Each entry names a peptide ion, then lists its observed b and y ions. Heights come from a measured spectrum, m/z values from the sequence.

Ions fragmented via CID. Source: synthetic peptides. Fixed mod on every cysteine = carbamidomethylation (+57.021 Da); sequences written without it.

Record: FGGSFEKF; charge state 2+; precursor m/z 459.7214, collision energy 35
• 166.0863 → 680 = y1
• 205.0972 → 530 = b2
• 262.1186 → 140 = b3
• 285.6497 → 30 = y4^2
• 294.1812 → 330 = y2
• 329.1658 → 20 = y5^2
• 349.1506 → 150 = b4
• 357.6765 → 20 = y6^2
• 377.1819 → 660 = b7^2
• 386.1872 → 100 = y7^2
• 423.2238 → 300 = y3
• 496.2191 → 90 = b5
• 570.2922 → 430 = y4
• 625.2617 → 260 = b6
• 657.3243 → 220 = y5
• 714.3457 → 1000 = y6
• 753.3566 → 870 = b7
• 771.3672 → 770 = y7

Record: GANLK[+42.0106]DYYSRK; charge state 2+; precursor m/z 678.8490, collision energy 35
• 243.1088 → 110 = b3
• 303.2139 → 90 = y2
• 321.1663 → 10 = b6^2
• 356.1928 → 190 = b4
• 390.2459 → 170 = y3
• 402.6980 → 40 = b7^2
• 416.2034 → 60 = y6^2
• 484.2296 → 40 = b8^2
• 501.2562 → 90 = y7^2
• 526.2984 → 450 = b5
• 527.7457 → 60 = b9^2
• 553.3093 → 280 = y4
• 557.7982 → 360 = y8^2
• 605.7962 → 120 = b10^2
• 614.8196 → 690 = y9^2
• 641.3253 → 330 = b6
• 650.3383 → 760 = y10^2
• 716.3726 → 880 = y5
• 804.3887 → 130 = b7
• 831.3995 → 1000 = y6
• 967.4520 → 100 = b8
• 1001.5051 → 860 = y7
• 1054.4840 → 50 = b9
• 1114.5891 → 160 = y8
• 1210.5851 → 270 = b10
• 1228.6321 → 260 = y9

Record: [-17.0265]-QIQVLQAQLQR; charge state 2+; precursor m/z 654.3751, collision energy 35
• 225.1234 → 20 = b2
• 303.1775 → 270 = y2
• 353.1819 → 500 = b3
• 416.2616 → 500 = y3
• 428.7536 → 10 = y7^2
• 452.2504 → 950 = b4
• 478.2878 → 20 = y8^2
• 542.3171 → 210 = y9^2
• 544.3202 → 490 = y4
• 565.3344 → 1000 = b5
• 598.8591 → 120 = y10^2
• 615.3573 → 810 = y5
• 693.3930 → 150 = b6
• 743.4158 → 860 = y6
• 764.4301 → 720 = b7
• 856.4999 → 630 = y7
• 892.4887 → 120 = b8
• 955.5684 → 130 = y8
• 1005.5728 → 510 = b9
• 1133.6313 → 80 = b10

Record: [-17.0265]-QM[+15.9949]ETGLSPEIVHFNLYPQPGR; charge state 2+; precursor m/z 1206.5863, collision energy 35
• 457.2518 → 30 = y4
• 489.1650 → 20 = b4
• 546.1865 → 80 = b5
• 554.3045 → 670 = y5
• 614.8147 → 30 = y10^2
• 659.2705 → 60 = b6
• 664.3489 → 40 = y11^2
• 717.3679 → 390 = y6
• 720.8909 → 20 = y12^2
• 746.3026 → 120 = b7
• 830.4519 → 150 = y7
• 833.9387 → 350 = y14^2
• 843.3553 → 10 = b8
• 877.4547 → 180 = y15^2
• 933.9967 → 30 = y16^2
• 944.4948 → 440 = y8
• 962.5074 → 130 = y17^2
• 972.3979 → 40 = b9
• 1013.0312 → 190 = y18^2
• 1042.4933 → 10 = b18^2
• 1077.5526 → 40 = y19^2
• 1085.4819 → 30 = b10
• 1091.0197 → 10 = b19^2
• 1091.5632 → 550 = y9
• 1119.5304 → 10 = b20^2
• 1151.0703 → 20 = y20^2
• 1184.5504 → 60 = b11
• 1228.6222 → 1000 = y10
• 1321.6093 → 170 = b12
• 1327.6906 → 550 = y11
• 1440.7747 → 220 = y12
• 1468.6777 → 140 = b13
• 1569.8173 → 40 = y13
• 1582.7206 → 70 = b14
• 1666.8700 → 580 = y14
• 1695.8047 → 170 = b15
• 1753.9020 → 180 = y15
• 1858.8680 → 320 = b16
• 1924.0076 → 10 = y17

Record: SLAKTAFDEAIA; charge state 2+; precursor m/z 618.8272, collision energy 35
• 203.1390 → 20 = y2
• 400.2554 → 20 = b4
• 482.2427 → 30 = b9^2
• 518.2457 → 510 = y5
• 572.3402 → 30 = b6
• 574.3033 → 1000 = b11^2
• 665.3141 → 20 = y6
• 719.4086 → 40 = b7
• 834.4356 → 20 = b8
• 963.4782 → 30 = b9
• 1034.5153 → 450 = b10
• 1036.5310 → 10 = y10

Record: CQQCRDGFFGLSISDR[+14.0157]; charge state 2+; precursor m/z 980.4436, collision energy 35
• 391.1936 → 20 = y3
• 417.1551 → 30 = b3
• 454.7455 → 10 = y8^2
• 504.2776 → 30 = y4
• 556.7904 → 30 = y10^2
• 577.1857 → 10 = b4
• 591.3097 → 160 = y5
• 600.2397 → 10 = b9^2
• 614.3038 → 10 = y11^2
• 685.2924 → 30 = b11^2
• 692.3544 → 30 = y12^2
• 704.3937 → 50 = y6
• 728.8085 → 30 = b12^2
• 733.2869 → 60 = b5
• 761.4152 → 170 = y7
• 772.3698 → 50 = y13^2
• 785.3505 → 10 = b13^2
• 828.8665 → 20 = b14^2
• 836.3990 → 20 = y14^2
• 848.3138 → 1000 = b6
• 886.3799 → 40 = b15^2
• 900.4283 → 50 = y15^2
• 905.3353 → 50 = b7
• 908.4836 → 100 = y8
• 1052.4037 → 60 = b8
• 1055.5520 → 40 = y9
• 1112.5735 → 980 = y10
• 1199.4720 → 90 = b9
• 1227.6005 → 90 = y11
• 1256.4935 → 40 = b10
• 1369.5776 → 110 = b11
• 1456.6096 → 50 = b12
• 1569.6937 → 30 = b13
• 1656.7257 → 20 = b14
• 1771.7527 → 450 = b15

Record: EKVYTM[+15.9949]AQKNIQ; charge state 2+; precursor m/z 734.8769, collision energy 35
• 258.1448 → 30 = b2
• 260.1605 → 40 = y2
• 357.2133 → 120 = b3
• 374.2034 → 20 = y3
• 475.2422 → 10 = y8^2
• 484.2313 → 20 = b8^2
• 502.2984 → 190 = y4
• 520.2766 → 90 = b4
• 548.2788 → 10 = b9^2
• 556.7739 → 20 = y9^2
• 605.3002 → 150 = b10^2
• 606.3081 → 40 = y10^2
• 621.3243 → 120 = b5
• 630.3569 → 200 = y5
• 661.8423 → 1000 = b11^2
• 670.3556 → 120 = y11^2
• 701.3940 → 90 = y6
• 768.3597 → 40 = b6
• 839.3968 → 20 = b7
• 848.4294 → 80 = y7
• 949.4772 → 200 = y8
• 967.4553 → 90 = b8
• 1095.5503 → 110 = b9
• 1112.5405 → 140 = y9
• 1209.5933 → 30 = b10
• 1211.6089 → 120 = y10
• 1322.6772 → 70 = b11

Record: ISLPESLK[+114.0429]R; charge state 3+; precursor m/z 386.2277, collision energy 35
• 175.1190 → 80 = y1
• 201.1234 → 230 = b2
• 209.1321 → 20 = y2^2
• 265.6741 → 100 = y3^2
• 309.1901 → 260 = y4^2
• 314.2074 → 140 = b3
• 373.7114 → 20 = y5^2
• 411.2602 → 40 = b4
• 417.2568 → 350 = y2
• 422.2378 → 820 = y6^2
• 478.7798 → 700 = y7^2
• 491.7820 → 40 = b8^2
• 522.2958 → 1000 = y8^2
• 530.3409 → 100 = y3
• 540.3028 → 160 = b5
• 617.3729 → 70 = y4
• 627.3348 → 60 = b6
• 843.4683 → 30 = y6

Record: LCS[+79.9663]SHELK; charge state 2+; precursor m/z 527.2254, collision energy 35
• 260.1969 → 580 = y2
• 274.1220 → 580 = b2
• 307.1689 → 20 = y5^2
• 333.1093 → 120 = b5^2
• 389.2395 → 160 = y3
• 390.6680 → 50 = y6^2
• 397.6306 → 30 = b6^2
• 441.1204 → 110 = b3
• 454.1726 → 60 = b7^2
• 470.6833 → 420 = y7^2
• 613.3304 → 420 = y5
• 665.2113 → 190 = b5
• 780.3287 → 1000 = y6
• 794.2539 → 600 = b6
• 907.3380 → 410 = b7
• 940.3594 → 70 = y7

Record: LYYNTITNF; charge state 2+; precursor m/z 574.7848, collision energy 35
• 166.0863 → 90 = y1
• 277.1547 → 90 = b2
• 280.1292 → 260 = y2
• 381.1768 → 1000 = y3
• 440.2180 → 100 = b3
• 494.2609 → 510 = y4
• 554.2609 → 260 = b4
• 595.3086 → 200 = y5
• 655.3086 → 300 = b5
• 709.3515 → 90 = y6
• 768.3926 → 910 = b6
• 869.4404 → 150 = b7
• 872.4149 → 90 = y7
• 983.4833 → 370 = b8

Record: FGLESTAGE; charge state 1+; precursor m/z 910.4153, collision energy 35
• 276.1190 → 38 = y3
• 318.1812 → 50 = b3
• 377.1667 → 50 = y4
• 447.2238 → 288 = b4
• 464.1987 → 238 = y5
• 534.2559 → 225 = b5
• 593.2413 → 262 = y6
• 635.3035 → 250 = b6
• 706.3406 → 1000 = b7
• 763.3621 → 275 = b8

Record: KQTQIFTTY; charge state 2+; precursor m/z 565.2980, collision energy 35
• 182.0812 → 422 = y1
• 257.1608 → 62 = b2
• 283.1288 → 453 = y2
• 358.2085 → 62 = b3
• 384.1765 → 391 = y3
• 424.2372 → 31 = b7^2
• 474.7611 → 719 = b8^2
• 486.2671 → 172 = b4
• 531.2449 → 844 = y4
• 599.3511 → 1000 = b5
• 644.3290 → 188 = y5
• 746.4196 → 750 = b6
• 772.3876 → 62 = y6
• 847.4672 → 594 = b7
• 873.4352 → 78 = y7
• 948.5149 → 812 = b8

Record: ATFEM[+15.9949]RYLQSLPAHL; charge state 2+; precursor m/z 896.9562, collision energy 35
• 269.1608 → 90 = y2
• 340.1979 → 20 = y3
• 437.2507 → 650 = y4
• 550.3348 → 80 = y5
• 578.7764 → 10 = b9^2
• 599.3406 → 20 = y10^2
• 622.2924 → 30 = b10^2
• 637.3668 → 120 = y6
• 672.8583 → 60 = y11^2
• 678.8345 → 10 = b11^2
• 727.3608 → 10 = b12^2
• 737.3796 → 60 = y12^2
• 752.3396 → 30 = b6
• 762.8794 → 20 = b13^2
• 765.4254 → 70 = y7
• 810.9138 → 60 = y13^2
• 831.4089 → 700 = b14^2
• 861.4376 → 40 = y14^2
• 878.5094 → 40 = y8
• 915.4029 → 30 = b7
• 1028.4869 → 110 = b8
• 1041.5728 → 30 = y9
• 1156.5455 → 160 = b9
• 1197.6738 → 10 = y10
• 1243.5776 → 90 = b10
• 1344.7092 → 10 = y11
• 1356.6616 → 1000 = b11
• 1524.7516 → 210 = b13

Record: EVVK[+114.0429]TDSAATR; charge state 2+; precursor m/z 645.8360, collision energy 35
• 229.1183 → 50 = b2
• 253.1401 → 10 = y5^2
• 276.1666 → 80 = y2
• 310.6536 → 20 = y6^2
• 328.1867 → 20 = b3
• 347.2037 → 180 = y3
• 418.2408 → 70 = y4
• 482.2463 → 540 = y8^2
• 505.2729 → 220 = y5
• 531.7805 → 1000 = y9^2
• 558.7802 → 10 = b10^2
• 570.3246 → 150 = b4
• 581.3148 → 110 = y10^2
• 620.2998 → 280 = y6
• 671.3723 → 20 = b5
• 721.3475 → 860 = y7
• 786.3992 → 90 = b6
• 873.4312 → 20 = b7
• 944.4683 → 50 = b8
• 963.4854 → 220 = y8
• 1015.5055 → 50 = b9
• 1062.5538 → 180 = y9
• 1116.5531 → 30 = b10
• 1161.6222 → 190 = y10